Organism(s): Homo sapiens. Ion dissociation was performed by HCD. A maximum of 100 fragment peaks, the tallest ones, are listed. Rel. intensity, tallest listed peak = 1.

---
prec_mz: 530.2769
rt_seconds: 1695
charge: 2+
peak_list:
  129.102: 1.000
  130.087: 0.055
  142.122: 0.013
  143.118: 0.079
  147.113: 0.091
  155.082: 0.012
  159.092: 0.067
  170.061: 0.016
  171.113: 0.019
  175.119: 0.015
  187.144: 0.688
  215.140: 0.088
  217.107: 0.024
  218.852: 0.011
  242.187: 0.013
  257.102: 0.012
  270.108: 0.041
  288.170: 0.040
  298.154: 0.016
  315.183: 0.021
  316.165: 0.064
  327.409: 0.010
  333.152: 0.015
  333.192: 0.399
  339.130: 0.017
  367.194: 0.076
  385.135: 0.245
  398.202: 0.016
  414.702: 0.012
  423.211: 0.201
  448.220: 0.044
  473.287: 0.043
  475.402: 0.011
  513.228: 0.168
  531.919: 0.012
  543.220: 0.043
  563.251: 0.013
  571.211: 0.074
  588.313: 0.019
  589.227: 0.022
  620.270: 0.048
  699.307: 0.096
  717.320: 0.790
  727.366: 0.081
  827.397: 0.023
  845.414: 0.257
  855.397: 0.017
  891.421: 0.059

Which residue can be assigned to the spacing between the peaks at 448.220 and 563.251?
With a residue mass of 115.027, aspartate (D) matches the gap of 115.031.

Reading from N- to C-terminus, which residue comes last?
That is lysine (K).

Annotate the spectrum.
y1-H2O: 129.102
y1-NH3: 130.087
y1: 147.113
internal PG: 155.082
immonium W: 159.092
a2: 187.144
b2: 215.140
internal IK: 242.187
internal PGD: 270.108
b6-NH3²⁺: 298.154
y2-H2O: 315.183
y2-NH3: 316.165
y2: 333.192
internal PGDD: 385.135
internal KPGD: 398.202
y7-NH3²⁺: 414.702
y7²⁺: 423.211
y3: 448.220
y4: 563.251
internal PGDDW: 571.211
y5: 620.270
y6-H2O: 699.307
y6: 717.320
b7: 727.366
y7-H2O: 827.397
y7: 845.414

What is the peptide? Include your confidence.
TIKPGDDWK (prob. 99%)

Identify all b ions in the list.
b2 and b7.

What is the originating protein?
Probable ATP-dependent RNA helicase DDX6 (DDX6, P26196), residues 65 to 73.